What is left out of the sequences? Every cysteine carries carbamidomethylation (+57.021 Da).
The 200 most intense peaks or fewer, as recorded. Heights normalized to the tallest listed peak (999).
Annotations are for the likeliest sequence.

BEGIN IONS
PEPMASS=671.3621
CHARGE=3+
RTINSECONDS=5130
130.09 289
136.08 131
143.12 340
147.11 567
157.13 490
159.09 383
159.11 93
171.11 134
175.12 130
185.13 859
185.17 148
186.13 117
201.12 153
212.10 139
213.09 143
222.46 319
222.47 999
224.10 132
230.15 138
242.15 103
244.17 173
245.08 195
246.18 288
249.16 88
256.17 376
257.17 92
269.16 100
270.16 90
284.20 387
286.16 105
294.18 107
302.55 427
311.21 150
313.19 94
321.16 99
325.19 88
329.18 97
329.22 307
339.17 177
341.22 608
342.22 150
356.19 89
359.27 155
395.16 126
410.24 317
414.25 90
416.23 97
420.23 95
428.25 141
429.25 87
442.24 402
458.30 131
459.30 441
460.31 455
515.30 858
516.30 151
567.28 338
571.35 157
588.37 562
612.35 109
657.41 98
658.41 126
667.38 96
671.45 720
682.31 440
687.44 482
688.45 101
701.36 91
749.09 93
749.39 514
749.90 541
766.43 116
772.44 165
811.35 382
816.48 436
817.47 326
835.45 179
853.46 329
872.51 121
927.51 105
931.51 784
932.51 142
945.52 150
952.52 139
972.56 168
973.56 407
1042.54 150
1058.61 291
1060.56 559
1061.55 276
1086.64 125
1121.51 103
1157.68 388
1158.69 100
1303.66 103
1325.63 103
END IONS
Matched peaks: b4 (515.30), y8 (931.51), y1 (147.11), y5 (588.37), y9 (1060.56), y14(2+) 13C (749.90), y14(2+) (749.39), y6 (687.44), y4 (460.31), y7 (816.48), imm W (159.09), int. PPGSVE (567.28), b8 (853.46), b3 (329.22), y1-NH3 (130.09), y2 (246.18), y9 13C (1061.55), b8-H2O (835.45), int. PPGS (339.17), y5-NH3 (571.35), y3 (359.27), b4 13C (516.30), y9-H2O (1042.54), b3-H2O (311.21), y8 13C (932.51), b9 (952.52), b2 (230.15), b7 (766.43), b5 (612.35), b12 (1325.63), y12 (1303.66), y6 13C (688.45), int. VQT (329.18), int. KVW (414.25)
Leading candidate: TKVWPPGSVEDEVQTLVK (confident)
Modified residues: none | Protein match: Pathogen-related protein (KK1_046120, A0A151QS45) | Residues: 23-40 | Precursor neutral mass: 2011.064 Da | Stretches of unproven order: T1-K2

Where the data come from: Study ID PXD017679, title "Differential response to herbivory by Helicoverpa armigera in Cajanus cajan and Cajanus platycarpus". Material from Cajanus cajan was analysed. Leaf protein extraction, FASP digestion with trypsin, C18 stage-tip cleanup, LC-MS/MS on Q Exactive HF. Sample conditions: material: leaf. Proteins were digested with trypsin. The instrument was Q Exactive HF.